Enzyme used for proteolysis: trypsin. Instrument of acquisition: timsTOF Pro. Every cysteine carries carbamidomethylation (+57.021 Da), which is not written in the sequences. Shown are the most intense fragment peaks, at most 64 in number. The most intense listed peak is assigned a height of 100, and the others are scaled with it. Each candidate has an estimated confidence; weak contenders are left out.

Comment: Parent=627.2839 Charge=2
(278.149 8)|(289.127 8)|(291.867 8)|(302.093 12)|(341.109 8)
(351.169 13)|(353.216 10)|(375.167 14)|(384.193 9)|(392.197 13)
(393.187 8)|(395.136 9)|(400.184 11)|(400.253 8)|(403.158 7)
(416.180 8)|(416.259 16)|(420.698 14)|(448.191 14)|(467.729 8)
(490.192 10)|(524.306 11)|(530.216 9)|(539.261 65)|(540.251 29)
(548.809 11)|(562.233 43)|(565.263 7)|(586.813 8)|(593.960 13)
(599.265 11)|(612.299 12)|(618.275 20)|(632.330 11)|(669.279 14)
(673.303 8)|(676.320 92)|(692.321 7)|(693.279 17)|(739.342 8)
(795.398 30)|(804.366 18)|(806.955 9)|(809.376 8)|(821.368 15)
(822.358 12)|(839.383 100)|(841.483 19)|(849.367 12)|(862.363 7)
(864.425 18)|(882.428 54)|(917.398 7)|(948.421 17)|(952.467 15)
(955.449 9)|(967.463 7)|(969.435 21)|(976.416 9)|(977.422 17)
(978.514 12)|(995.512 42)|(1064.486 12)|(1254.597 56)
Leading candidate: GDEIYHFNMK
Confidence: 0.99
Alternative assignments: none close
Mods: none
Formula: C56H80N14O17S
Explained intensity: 36%
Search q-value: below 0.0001
Neutral mass: 1252.553 Da
Order not fixed by the main ion series: G1-E3, M9-K10
Assignments:
278.149	y2
392.197	y3
539.261	y4
676.320	y5
839.383	y6
952.467	y7
302.093	b3
862.363	b7
976.416	b8
375.167	y3-NH3
822.358	y6-NH3
1064.486	y8-NH3
948.421	a8
618.275	parent-H2O(2+)
530.216	int. HFNM